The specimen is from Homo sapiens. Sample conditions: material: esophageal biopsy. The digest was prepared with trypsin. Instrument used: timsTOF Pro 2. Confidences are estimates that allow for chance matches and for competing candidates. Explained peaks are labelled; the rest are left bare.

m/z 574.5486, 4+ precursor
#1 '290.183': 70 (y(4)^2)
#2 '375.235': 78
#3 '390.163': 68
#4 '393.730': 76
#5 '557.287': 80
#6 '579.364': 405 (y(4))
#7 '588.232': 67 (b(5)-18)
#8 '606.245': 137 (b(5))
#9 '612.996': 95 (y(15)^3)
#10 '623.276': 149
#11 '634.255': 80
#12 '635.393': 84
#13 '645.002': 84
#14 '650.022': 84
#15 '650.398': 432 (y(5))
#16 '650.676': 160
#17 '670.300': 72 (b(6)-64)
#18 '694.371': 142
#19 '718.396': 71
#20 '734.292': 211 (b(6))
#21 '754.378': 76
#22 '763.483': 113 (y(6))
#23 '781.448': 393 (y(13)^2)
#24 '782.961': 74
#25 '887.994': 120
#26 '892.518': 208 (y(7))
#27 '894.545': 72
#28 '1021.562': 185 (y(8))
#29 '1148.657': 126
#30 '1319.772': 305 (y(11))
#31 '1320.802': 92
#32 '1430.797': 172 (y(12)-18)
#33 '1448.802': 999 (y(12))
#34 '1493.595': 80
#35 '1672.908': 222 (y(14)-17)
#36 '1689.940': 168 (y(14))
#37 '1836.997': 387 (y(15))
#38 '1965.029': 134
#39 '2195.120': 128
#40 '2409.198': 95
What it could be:
1) TDLEM(+15.99)QIEGLKEELAYLRK (confidence 0.99)
Calculated mass: 2294.1828 Da | Mass error: -7.6 ppm | Bond coverage: 10 of 18 | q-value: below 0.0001 | Source protein: Keratin, type I cytoskeletal 16 (KRT16, P08779)